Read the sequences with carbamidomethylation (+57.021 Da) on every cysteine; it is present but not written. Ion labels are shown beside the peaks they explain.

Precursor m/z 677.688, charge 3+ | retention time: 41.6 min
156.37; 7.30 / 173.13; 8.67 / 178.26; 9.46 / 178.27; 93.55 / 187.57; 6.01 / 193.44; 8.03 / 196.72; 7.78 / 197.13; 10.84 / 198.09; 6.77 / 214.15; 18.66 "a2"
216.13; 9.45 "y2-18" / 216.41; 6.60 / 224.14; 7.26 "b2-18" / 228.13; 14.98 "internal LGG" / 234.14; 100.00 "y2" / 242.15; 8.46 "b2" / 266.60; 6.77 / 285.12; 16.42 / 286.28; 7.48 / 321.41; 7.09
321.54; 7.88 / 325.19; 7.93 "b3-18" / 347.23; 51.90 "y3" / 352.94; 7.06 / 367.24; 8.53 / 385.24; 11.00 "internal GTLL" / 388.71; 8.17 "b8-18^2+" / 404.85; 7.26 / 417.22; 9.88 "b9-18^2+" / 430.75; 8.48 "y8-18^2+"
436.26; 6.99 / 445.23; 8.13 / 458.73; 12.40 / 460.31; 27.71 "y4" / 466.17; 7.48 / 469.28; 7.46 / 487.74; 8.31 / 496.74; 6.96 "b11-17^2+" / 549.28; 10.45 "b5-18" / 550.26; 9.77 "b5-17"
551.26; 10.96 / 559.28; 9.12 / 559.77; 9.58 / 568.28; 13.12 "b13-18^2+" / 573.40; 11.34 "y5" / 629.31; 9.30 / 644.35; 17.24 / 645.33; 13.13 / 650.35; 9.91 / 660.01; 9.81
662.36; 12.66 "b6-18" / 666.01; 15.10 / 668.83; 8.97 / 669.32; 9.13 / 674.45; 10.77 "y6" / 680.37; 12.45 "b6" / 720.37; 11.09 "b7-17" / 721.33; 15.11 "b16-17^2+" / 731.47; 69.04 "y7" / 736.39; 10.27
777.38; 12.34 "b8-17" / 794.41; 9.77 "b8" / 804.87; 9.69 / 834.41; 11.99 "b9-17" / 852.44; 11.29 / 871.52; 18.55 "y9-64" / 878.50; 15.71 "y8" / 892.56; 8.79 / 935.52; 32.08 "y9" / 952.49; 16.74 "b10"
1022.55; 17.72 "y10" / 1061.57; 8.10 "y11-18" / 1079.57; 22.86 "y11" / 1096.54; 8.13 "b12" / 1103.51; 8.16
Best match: QLTHSLGGGTGSGM(ox)GTLLISK (50%); alternatively QLTHSLGGGTGSGM(ox)GTLLLSK (50%)
I/L variants: identical fragment masses.
Precursor neutral mass: 2030.042 Da

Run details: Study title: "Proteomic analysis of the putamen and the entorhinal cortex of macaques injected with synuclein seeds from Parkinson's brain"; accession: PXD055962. Recorded for this sample: organism: Papio (baboon). Proteins were subjected to digestion with trypsin. The instrument in this experiment was Orbitrap Fusion Lumos; ions were fragmented by HCD.